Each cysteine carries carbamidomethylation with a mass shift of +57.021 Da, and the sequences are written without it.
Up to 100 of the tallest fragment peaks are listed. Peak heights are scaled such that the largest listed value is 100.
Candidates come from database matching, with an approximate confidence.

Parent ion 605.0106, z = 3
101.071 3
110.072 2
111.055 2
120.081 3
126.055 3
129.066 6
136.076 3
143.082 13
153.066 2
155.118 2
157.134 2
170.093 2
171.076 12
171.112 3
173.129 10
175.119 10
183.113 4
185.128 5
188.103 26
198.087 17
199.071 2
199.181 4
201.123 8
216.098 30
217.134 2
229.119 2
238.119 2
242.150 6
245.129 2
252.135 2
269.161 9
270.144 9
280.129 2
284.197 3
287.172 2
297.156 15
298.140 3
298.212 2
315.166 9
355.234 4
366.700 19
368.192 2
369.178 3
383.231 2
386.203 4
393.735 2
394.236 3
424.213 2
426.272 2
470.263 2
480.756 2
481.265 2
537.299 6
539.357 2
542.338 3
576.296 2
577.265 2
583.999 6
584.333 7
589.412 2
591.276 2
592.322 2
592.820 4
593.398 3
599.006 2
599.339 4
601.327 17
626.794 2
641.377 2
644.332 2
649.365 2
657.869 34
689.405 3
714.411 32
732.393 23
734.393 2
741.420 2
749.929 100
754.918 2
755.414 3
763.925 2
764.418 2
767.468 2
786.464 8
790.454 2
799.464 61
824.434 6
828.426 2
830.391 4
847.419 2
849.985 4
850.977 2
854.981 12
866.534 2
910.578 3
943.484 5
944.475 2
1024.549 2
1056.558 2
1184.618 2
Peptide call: NTVALLQLLDAGCLRR - 99%
Calculated mass: 1812.0040 Da
Intensity explained: 75%
Backbone bonds with an ion: 11 of 15
Species: Homo sapiens
Observed mass: 1812.010 Da
Order not fixed by the main ion series: A11-R15
Ion assignments:
749.929: y13++
799.464: y14++
657.869: y11++
714.411: y12++
216.098: b2
188.103: a2
732.393: y6
366.700: y6++
601.327: y10++
198.087: b2-H2O
297.156: b3-H2O
175.119: y1
173.129: TV-CO internal
315.166: b3
201.123: TV internal
242.150: LQ internal
537.299: y9++
129.066: AG internal
943.484: y8-NH3
185.128: AL internal
849.985: y15++
830.391: y7-NH3
355.234: LLQ internal
386.203: b4
599.339: precursor-NH3+++
183.113: TV-H2O internal
171.112: VA internal
284.197: VAL internal
298.140: b3-NH3
369.178: b4-NH3
101.071: immonium Q
790.454: y14-H2O++
480.756: y8++
599.006: precursor-H2O+++
368.192: b4-H2O
229.119: LD internal
1184.618: y10-NH3
426.272: ALLQ internal
1056.558: y9-NH3
199.071: b2-NH3
287.172: a3
592.322: y10-H2O++
741.420: y13-NH3++
424.213: y7++
298.212: ALL internal
470.263: QLLD internal
157.134: AL-CO internal
847.419: y7
644.332: y5-NH3

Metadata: The sample derives from Homo sapiens. Sample conditions: extract: whole proteome; method: triplex SILAC (light/medium/heavy), basic reversed-phase fractionation, Q Exactive; silac mix: light DMSO, medium lenalidomide 1 uM, heavy lenalidomide 10 uM; fraction: 08. Enzyme used for proteolysis: trypsin. The peptide ions were fragmented by HCD.